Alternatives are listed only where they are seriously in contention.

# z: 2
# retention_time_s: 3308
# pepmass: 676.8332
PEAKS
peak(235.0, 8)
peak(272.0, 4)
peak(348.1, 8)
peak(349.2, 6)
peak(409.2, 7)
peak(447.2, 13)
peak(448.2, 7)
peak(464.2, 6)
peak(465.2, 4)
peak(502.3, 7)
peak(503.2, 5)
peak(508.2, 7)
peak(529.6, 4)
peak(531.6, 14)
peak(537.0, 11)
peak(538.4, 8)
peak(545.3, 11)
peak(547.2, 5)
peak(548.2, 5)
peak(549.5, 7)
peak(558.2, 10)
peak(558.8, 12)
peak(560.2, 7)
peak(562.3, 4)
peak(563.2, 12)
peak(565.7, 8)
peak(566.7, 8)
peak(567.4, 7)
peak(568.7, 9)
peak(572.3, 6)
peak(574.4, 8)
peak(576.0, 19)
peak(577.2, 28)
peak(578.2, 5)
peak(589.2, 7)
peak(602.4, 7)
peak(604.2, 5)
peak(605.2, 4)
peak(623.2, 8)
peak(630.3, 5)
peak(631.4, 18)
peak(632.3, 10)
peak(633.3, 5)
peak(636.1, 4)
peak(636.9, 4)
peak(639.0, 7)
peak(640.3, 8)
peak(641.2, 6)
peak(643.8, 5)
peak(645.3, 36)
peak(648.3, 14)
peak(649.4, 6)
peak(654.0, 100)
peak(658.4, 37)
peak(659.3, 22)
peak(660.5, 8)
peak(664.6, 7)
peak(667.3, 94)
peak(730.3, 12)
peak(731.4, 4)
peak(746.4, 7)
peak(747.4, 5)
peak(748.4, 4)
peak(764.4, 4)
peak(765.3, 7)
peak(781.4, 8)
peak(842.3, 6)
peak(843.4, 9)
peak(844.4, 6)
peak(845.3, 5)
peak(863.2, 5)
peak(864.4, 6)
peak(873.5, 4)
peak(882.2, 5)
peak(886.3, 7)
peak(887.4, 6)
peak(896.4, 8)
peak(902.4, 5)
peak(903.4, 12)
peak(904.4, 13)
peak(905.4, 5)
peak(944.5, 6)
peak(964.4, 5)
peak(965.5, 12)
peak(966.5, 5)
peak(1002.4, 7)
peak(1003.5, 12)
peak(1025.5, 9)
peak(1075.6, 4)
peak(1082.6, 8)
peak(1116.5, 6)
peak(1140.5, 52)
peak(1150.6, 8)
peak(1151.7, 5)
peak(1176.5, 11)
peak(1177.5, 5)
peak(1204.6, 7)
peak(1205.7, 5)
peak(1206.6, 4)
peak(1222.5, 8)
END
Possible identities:
- IVDEDSADVYVK (probable)
Modifications: none | Theoretical neutral mass: 1351.6507 Da | Backbone bonds with an ion: 7 of 11 | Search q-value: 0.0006 | Source protein: Cysteine synthase (HNR31_003544, A0A7W0BZF2) | Residues: 23-34 | Taxon: Thermaerobacillus caldiproteolyticus | Neutral mass: 1351.652 Da | Stretches of unproven order: I1-V2, S6-A7, Y10-K12
Assigned peaks: y3 at 409.2 | y4 at 508.2 | b5 at 572.3 | y5 at 623.2 | a6 at 631.4 | b7 at 730.3 | b7 isotope at 731.4 | y7-NH3 at 764.4 | y7 at 781.4 | y8 at 896.4 | b9 at 944.5 | y9 at 1025.5 | y10 at 1140.5 | y11-NH3 at 1222.5

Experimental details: Taxon: Thermaerobacillus caldiproteolyticus. Secreted proteases of a thermophilic deep-sea hydrothermal vent bacterium were surveyed to understand its role in organic nitrogen degradation. The strain was grown in casein medium and the culture supernatant proteome was analysed in a single run. The sample: strain: 1A02591; material: culture supernatant (secretome); medium: casein medium (0.3% casein, 0.2% yeast extract, artificial seawater, pH 7.5); time: 12 h growth at 55°C; extract: TCA/acetone precipitated proteins, trypsin digest; genome: JAEILW000000000. The protease here was trypsin. The measurements used LTQ Orbitrap Elite as the mass spectrometer and CID for fragmentation. Low-resolution MS/MS; allow 0.5 m/z on fragment masses.